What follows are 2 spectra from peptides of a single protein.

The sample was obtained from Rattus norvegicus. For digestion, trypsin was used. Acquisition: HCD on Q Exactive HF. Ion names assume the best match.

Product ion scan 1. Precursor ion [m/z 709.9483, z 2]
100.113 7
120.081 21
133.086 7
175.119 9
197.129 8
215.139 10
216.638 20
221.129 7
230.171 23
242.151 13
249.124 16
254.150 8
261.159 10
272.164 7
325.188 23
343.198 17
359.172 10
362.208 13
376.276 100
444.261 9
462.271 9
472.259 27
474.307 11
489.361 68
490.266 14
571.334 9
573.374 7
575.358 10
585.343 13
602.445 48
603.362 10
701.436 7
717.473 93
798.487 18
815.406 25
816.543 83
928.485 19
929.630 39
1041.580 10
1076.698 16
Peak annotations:
y1 +K[+229.1629] 376.276
y2 +I 489.361
y3 +L 602.445
y4 +D 717.473
y5 +V 816.543
y6 +L 929.630
y7 +F 1076.698
b3 +AGL 242.151
b4 +T 343.198
b5 +F 490.266
b4-H2O 325.188
b5-H2O 472.259
b6-H2O 585.343
a5 462.271
parent-NH3++ 701.436
LT-H2O internal 197.129
LT internal 215.139
TF-CO internal 221.129
TF internal 249.124
FL internal 261.159
LTF internal 362.208
imm F 120.081
tag ion 230.171
Candidate: AGLTFLVDLIK[+229.1629], 0.99

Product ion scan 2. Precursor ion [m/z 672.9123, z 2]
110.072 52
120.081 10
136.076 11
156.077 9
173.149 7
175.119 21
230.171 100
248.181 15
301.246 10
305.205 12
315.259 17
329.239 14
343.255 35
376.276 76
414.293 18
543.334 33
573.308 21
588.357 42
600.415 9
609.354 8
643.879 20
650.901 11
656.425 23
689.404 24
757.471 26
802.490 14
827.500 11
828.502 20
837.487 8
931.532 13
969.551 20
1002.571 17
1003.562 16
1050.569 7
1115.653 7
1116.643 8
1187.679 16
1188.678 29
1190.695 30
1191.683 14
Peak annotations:
y1 +K[+229.1629] 376.276
y3 +PD 588.357
y4 +T 689.404
y5 +I 802.490
y6 +E 931.532
y7 +A 1002.571
b1 +[+229.1629]-L 343.255
b2 +A 414.293
b3 +E 543.334
b4 +I 656.425
b5 +T 757.471
b7 +PD 969.551
a1 315.259
tag ion 230.171
Candidate: [+229.1629]-LAEITPDK[+229.1629], 0.99

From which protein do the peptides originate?
Maltose/maltodextrin-binding periplasmic protein (malE, P0AEX9, Escherichia coli).

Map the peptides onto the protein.
LAEITPDK (102-109), AGLTFLVDLIK (216-226).

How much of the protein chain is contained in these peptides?
19 of 396 residues, which is 5%.